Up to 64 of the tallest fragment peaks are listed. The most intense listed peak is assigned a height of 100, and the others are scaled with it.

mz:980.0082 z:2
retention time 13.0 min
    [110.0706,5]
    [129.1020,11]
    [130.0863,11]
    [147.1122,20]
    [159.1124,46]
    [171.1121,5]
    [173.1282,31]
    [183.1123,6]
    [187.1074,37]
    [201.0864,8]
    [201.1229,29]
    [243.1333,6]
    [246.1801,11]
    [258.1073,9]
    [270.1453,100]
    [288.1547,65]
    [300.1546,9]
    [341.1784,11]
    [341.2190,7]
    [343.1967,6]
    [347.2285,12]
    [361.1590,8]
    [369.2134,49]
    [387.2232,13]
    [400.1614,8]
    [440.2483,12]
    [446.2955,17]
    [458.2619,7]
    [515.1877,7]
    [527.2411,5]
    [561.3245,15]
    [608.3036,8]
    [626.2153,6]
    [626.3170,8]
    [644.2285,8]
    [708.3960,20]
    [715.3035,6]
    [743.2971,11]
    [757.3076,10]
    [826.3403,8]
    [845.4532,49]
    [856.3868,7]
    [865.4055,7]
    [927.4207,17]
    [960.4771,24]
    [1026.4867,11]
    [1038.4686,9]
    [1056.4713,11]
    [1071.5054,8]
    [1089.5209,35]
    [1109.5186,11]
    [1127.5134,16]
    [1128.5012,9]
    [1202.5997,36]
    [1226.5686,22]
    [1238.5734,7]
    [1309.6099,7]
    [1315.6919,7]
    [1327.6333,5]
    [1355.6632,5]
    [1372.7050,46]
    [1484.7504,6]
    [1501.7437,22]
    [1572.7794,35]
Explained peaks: 147.1122 = y1 +K | 246.1801 = y2 +V | 347.2285 = y3 +T | 446.2955 = y4 +V | 561.3245 = y5 +D | 708.3960 = y6 +F | 845.4532 = y7 +H | 960.4771 = y8 +D | 1089.5209 = y9 +E | 1202.5997 = y10 +I | 1315.6919 = y11 +L | 1372.7050 = y12 +G | 1501.7437 = y13 +E | 1572.7794 = y14 +A | 187.1074 = b2 +SV | 288.1547 = b3 +T | 387.2232 = b4 +V | 458.2619 = b5 +A | 626.3170 = b12 2+ | 129.1020 = y1-H2O | 130.0863 = y1-NH3 | 1071.5054 = y9-H2O | 1355.6632 = y12-NH3 | 270.1453 = b3-H2O | 369.2134 = b4-H2O | 440.2483 = b5-H2O | 159.1124 = a2 | 171.1121 = VA internal | 173.1282 = VT-CO internal | 183.1123 = VT-H2O internal | 201.0864 = AE internal | 201.1229 = VT internal | 243.1333 = IE internal | 258.1073 = AEG internal | 300.1546 = VAE internal | 400.1614 = DHF internal | 515.1877 = DHFD internal | 110.0706 = imm H
Proposed sequence: SVTVAEGLIEDHFDVTVK (prob. 99%)
Formula: C87H139N21O30 | Monoisotopic mass: 1957.9997 Da | Explained intensity: 78% | Precursor neutral mass: 1958.002 Da | Residues whose order the peaks leave open: S1-V2

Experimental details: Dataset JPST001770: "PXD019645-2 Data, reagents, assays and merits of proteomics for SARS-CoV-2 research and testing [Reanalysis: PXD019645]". enzyme=trypsin. Instrument | Orbitrap Fusion Lumos.